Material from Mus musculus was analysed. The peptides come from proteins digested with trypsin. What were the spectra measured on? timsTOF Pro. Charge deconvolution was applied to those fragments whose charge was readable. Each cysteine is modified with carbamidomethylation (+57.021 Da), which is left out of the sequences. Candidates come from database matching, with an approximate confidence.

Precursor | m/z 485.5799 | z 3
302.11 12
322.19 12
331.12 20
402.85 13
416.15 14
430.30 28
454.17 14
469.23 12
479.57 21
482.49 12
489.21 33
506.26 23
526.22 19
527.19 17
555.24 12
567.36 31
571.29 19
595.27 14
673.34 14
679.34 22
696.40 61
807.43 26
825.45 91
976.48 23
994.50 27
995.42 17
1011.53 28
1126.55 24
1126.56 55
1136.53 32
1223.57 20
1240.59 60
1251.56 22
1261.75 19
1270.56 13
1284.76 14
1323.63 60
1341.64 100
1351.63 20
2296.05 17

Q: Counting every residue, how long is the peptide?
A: Number of residues: 12.

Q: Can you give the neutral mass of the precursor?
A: 1453.718 Da = 3 × (m/z − 1.00728).

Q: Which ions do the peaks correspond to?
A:
430.30,y4
567.36,y5 +H
696.40,y6 +E
825.45,y7 +E
1011.53,y8 +W
506.26,y8++
1126.55,y9 +D
1240.59,y10 +N
1341.64,y11 +T
807.43,y7-H2O
994.50,y8-NH3
1223.57,y10-NH3
1323.63,y11-H2O
479.57,parent-H2O+++
302.11,internal DW
331.12,internal TND
416.15,internal NDW

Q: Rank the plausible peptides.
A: {"LTNDWEEHLAVK": "firm"}

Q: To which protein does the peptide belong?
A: Heat shock protein HSP 90-alpha (Hsp90aa1, P07901), residues 317 to 328.

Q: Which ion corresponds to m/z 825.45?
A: Ion: y7. m/z: 825.45. Corresponds to the last 7 residues (EEHLAVK), charge 1+.

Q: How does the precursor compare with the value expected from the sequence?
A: m/z (calc) = 485.5807; error = -1.6 ppm.

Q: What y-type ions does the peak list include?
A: y4, y5, y6, y7, y8, y9, y10 and y11.